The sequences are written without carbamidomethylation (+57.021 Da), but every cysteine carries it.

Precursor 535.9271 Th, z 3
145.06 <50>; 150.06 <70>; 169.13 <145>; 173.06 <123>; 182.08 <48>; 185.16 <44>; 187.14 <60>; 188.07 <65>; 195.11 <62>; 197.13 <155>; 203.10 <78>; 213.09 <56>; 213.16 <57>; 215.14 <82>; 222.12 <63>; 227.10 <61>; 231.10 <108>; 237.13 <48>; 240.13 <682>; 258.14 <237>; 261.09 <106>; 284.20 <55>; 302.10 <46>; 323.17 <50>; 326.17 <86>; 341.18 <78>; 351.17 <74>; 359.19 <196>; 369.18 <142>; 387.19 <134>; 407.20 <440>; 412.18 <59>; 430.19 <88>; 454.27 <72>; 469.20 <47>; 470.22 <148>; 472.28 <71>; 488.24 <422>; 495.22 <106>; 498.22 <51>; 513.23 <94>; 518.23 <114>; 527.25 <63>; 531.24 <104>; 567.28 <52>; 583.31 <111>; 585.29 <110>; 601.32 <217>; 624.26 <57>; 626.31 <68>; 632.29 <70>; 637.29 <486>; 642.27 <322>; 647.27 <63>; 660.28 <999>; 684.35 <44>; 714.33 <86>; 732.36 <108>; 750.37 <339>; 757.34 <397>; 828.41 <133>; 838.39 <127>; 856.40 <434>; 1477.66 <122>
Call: GDEKTEPVLTEKEM, firm
Chemical formula: C67H112N16O27S
Bond coverage: 10 of 13
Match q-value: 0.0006
Species: Caenorhabditis elegans
Neutral mass: 1604.759 Da
Cleavage: one end was not made by the enzyme
Residues whose order the peaks leave open: G1-D2, T10-E11, K12-E13
Fragment ions: 145.06 (a(2)+) | 150.06 (y(1)+) | 169.13 (internal PV-CO) | 173.06 (b(2)+) | 185.16 (internal VL-CO) | 187.14 (internal LT-CO) | 197.13 (internal PV) | 203.10 (internal TE-CO) | 213.09 (internal TE-H2O) | 213.16 (internal VL) | 215.14 (internal LT) | 227.10 (internal EP) | 231.10 (internal TE) | 240.13 (internal EK-H2O) | 258.14 (internal EK) | 261.09 (y(2)-H2O+) | 302.10 (b(3)+) | 326.17 (internal EPV) | 341.18 (internal EKT-H2O) | 359.19 (internal EKT) | 369.18 (internal EKE-H2O) | 387.19 (internal EKE) | 407.20 (y(3)+) | 412.18 (b(4)-H2O+) | 430.19 (b(4)+) | 472.28 (internal LTEK) | 488.24 (internal EKTE) | 513.23 (b(5)-H2O+) | 518.23 (y(4)-H2O+) | 531.24 (b(5)+) | 632.29 (a(6)+) | 637.29 (y(5)+) | 642.27 (b(6)-H2O+) | 660.28 (b(6)+) | 732.36 (y(6)-H2O+) | 750.37 (y(6)+) | 757.34 (b(7)+) | 828.41 (a(8)+) | 838.39 (b(8)-H2O+) | 856.40 (b(8)+)

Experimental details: The material is from Caenorhabditis elegans. Experimental condition: strain: syp-4::ha(ie29); gfp::cosa-1(meIs8); genotype: HA-tagged SYP-4, GFP-tagged COSA-1; material: meiotic nuclei from germline; time: young adult (48 hours after L1); medium: peptone-enriched nematode growth medium with E. coli OP50; treatment: bait: anti-HA antibody (SYP-4::HA); extract: anti-HA immunoprecipitation, in-gel digestion. Proteolytic enzyme: chymotrypsin.